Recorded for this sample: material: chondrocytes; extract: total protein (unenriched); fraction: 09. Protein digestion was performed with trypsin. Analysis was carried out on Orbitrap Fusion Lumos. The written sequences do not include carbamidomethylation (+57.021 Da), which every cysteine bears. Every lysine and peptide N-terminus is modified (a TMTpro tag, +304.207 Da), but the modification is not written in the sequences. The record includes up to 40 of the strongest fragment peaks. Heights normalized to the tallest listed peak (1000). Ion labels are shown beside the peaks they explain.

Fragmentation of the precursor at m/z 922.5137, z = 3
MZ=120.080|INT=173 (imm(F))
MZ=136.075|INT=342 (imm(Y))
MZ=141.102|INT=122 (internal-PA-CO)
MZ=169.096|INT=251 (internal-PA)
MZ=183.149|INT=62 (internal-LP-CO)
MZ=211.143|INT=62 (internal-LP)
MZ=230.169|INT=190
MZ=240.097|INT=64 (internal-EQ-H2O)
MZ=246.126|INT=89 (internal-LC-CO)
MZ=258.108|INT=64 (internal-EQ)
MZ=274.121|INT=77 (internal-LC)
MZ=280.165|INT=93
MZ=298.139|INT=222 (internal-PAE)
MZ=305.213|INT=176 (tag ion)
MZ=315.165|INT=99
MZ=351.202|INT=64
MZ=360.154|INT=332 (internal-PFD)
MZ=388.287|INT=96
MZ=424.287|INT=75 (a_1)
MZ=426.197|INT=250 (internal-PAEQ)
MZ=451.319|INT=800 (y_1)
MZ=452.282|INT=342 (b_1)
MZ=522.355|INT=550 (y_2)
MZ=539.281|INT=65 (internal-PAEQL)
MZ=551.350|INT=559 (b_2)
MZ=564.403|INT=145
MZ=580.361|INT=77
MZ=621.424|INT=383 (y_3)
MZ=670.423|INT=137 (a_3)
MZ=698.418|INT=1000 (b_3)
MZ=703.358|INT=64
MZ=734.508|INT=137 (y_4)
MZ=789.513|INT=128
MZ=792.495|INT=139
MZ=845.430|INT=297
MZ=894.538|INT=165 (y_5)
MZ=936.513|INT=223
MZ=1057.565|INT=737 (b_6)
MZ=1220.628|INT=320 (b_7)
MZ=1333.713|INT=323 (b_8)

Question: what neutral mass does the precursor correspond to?
2764.519 Da, the result of (m/z minus 1.00728) times 3.

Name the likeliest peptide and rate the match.
FVFPFDYLPAEQLCIVAK (confident, 99%)